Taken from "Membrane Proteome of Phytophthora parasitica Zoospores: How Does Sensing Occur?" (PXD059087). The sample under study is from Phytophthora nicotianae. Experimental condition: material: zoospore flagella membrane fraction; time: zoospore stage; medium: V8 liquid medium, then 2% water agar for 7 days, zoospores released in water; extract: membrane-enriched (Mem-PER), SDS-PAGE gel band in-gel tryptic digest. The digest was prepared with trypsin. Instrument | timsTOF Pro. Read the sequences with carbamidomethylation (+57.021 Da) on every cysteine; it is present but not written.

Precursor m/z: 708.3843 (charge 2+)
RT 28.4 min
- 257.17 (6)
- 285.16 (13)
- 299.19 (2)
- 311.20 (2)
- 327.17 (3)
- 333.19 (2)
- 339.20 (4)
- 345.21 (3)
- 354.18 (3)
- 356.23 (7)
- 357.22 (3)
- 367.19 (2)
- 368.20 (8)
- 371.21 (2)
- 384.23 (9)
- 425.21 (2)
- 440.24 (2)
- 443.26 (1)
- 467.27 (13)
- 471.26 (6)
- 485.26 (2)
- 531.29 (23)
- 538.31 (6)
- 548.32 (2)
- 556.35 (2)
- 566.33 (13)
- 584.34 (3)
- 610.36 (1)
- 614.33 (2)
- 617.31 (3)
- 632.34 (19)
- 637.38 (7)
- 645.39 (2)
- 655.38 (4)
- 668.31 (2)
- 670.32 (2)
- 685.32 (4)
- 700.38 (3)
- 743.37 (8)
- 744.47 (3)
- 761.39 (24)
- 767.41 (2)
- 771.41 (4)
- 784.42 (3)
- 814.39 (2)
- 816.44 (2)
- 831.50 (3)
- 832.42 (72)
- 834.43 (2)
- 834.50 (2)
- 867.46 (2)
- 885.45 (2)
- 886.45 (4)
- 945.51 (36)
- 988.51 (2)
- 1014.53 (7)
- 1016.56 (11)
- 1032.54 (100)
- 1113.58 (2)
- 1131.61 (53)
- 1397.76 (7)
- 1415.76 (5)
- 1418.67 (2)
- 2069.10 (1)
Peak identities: 333.19 [y2 +WK], 531.29 [y4 +PT], 632.34 [y5 +T], 761.39 [y6 +E], 832.42 [y7 +A], 945.51 [y8 +I], 1032.54 [y9 +S], 1131.61 [y10 +V], 285.16 [b4], 384.23 [b5 +V], 471.26 [b6 +S], 584.34 [b7 +I], 655.38 [b8 +A], 784.42 [b9 +E], 614.33 [y5-18], 1014.53 [y9-18], 566.33 [b7-18], 867.46 [b10-18], 443.26 [a6], 556.35 [a7], 1415.76 [precursor]
Candidate sequences: {"GGAVVSIAETPTWK": "99%"}
Elemental formula: C64H102N16O20; Precursor error: +5.9 ppm; Precursor neutral mass: 1414.754 Da